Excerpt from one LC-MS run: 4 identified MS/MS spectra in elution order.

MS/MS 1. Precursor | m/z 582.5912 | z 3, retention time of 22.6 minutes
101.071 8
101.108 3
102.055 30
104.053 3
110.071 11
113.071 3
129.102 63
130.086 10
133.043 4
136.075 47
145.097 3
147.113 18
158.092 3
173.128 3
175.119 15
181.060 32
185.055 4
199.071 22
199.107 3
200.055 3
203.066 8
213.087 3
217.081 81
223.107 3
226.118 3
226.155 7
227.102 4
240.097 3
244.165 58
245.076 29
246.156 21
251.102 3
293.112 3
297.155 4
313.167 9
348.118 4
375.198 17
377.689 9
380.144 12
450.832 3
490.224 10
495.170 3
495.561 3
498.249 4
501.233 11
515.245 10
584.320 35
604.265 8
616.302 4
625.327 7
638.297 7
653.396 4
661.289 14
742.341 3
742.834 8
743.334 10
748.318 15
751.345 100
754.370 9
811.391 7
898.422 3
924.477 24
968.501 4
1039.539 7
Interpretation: DEPERIEESGNDEAR
Probability: 99%
Explained peaks:
175.119 y1
246.156 y2
375.198 y3
490.224 y4
604.265 y5
661.289 y6
748.318 y7
638.297 y11++
751.345 y13++
501.233 y13+++
245.076 b2
158.092 y1-NH3
742.341 y13-H2O++
742.834 y13-NH3++
217.081 a2
625.327 int(PERIE)
754.370 int(PERIEE)
102.055 E immonium
743.334 y13-NH3++ isotope

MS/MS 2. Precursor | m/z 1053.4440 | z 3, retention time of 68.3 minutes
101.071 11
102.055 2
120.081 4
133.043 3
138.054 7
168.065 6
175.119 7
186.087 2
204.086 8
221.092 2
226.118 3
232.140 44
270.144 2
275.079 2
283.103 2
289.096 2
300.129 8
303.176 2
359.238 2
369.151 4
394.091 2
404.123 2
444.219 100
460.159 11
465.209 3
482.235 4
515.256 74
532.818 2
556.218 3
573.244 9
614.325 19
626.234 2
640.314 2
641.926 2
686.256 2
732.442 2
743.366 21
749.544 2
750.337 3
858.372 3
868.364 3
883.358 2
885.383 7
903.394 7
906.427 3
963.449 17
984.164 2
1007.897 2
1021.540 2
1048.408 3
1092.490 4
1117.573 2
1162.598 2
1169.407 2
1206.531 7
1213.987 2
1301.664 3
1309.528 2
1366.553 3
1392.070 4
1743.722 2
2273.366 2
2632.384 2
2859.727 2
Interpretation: (ac)-RNGQC(cam)INTVGSFQC(cam)QC(cam)NEGYEVAPDGR
Probability: 90%
Explained peaks:
175.119 y1
232.140 y2
444.219 y4
515.256 y5
614.325 y6
743.366 y7
906.427 y8
963.449 y9
482.235 y9++
1092.490 y10
1206.531 y11
1366.553 y12
868.364 b7-NH3
186.087 int(GQ)
221.092 int(GY)
275.079 int(C(cam)N)
289.096 int(QC(cam))
300.129 int(NGQ)
404.123 int(C(cam)NE)
460.159 int(NGQC(cam))
101.071 Q immonium
102.055 E immonium
120.081 F immonium
133.043 C(cam) immonium

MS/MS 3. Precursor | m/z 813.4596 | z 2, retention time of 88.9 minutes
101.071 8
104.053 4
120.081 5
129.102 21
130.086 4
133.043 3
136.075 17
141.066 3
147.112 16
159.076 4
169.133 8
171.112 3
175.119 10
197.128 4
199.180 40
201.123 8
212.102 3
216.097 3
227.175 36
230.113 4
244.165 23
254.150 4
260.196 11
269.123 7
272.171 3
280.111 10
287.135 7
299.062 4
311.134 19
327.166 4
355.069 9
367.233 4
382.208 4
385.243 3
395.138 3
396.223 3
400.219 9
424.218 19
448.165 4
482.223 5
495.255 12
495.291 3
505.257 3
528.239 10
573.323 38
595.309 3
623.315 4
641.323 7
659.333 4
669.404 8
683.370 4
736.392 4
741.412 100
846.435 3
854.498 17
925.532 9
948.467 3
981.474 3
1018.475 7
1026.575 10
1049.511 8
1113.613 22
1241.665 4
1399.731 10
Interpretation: LIGTQSTAIPAPTDLK
Probability: 99%
Explained peaks:
147.112 y1
260.196 y2
573.323 y5
741.412 y7
854.498 y8
925.532 y9
1026.575 y10
1113.613 y11
1241.665 y12
1399.731 y14
227.175 b2
385.243 b4
129.102 y1-H2O
130.086 y1-NH3
367.233 b4-H2O
495.291 b5-H2O
683.370 b7-H2O
199.180 a2
141.066 int(GT-H2O)
159.076 int(GT)
171.112 int(IG)
212.102 int(TQ-H2O)
216.097 int(QS)
230.113 int(TQ)
269.123 int(GTQ-H2O)
287.135 int(GTQ)
400.219 int(IGTQ)
482.223 int(PAPTD)
595.309 int(PAPTDL)
101.071 Q immonium

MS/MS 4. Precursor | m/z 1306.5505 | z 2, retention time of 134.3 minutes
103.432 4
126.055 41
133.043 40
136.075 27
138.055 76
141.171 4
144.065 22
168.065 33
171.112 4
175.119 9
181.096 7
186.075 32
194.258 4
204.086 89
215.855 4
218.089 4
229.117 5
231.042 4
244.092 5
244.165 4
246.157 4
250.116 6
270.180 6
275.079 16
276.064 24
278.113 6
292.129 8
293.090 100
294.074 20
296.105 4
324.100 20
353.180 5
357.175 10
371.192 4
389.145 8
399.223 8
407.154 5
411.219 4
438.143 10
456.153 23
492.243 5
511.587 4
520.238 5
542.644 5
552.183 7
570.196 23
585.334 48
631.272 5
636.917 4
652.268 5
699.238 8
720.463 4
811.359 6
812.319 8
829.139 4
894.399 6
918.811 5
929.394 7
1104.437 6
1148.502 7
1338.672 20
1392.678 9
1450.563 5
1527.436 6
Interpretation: GIVEQC(cam)C(cam)TSIC(cam)SLYQLENYC(cam)N via the M+1 peak
Probability: 90%
Explained peaks:
293.090 y2
456.153 y3
570.196 y4
699.238 y5
812.319 y6
171.112 b2
270.180 b3
399.223 b4
1148.502 b10
275.079 y2-H2O
276.064 y2-NH3
438.143 y3-H2O
552.183 y4-H2O
353.180 int(QLE-H2O)
357.175 int(VEQ)
371.192 int(QLE)
389.145 int(ENY-H2O)
407.154 int(ENY)
492.243 int(SLYQ)
520.238 int(LENY)
133.043 C(cam) immonium
136.075 Y immonium

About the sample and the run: The biological source of the sample is Homo sapiens. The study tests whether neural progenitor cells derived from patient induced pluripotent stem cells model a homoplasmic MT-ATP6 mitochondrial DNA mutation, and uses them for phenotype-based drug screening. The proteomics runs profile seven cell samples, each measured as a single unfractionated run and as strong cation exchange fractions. The sample: method: strong cation exchange fractionation; extract: strong cation exchange peptide fraction; fraction: SCX fraction 3. Fragmentation: HCD.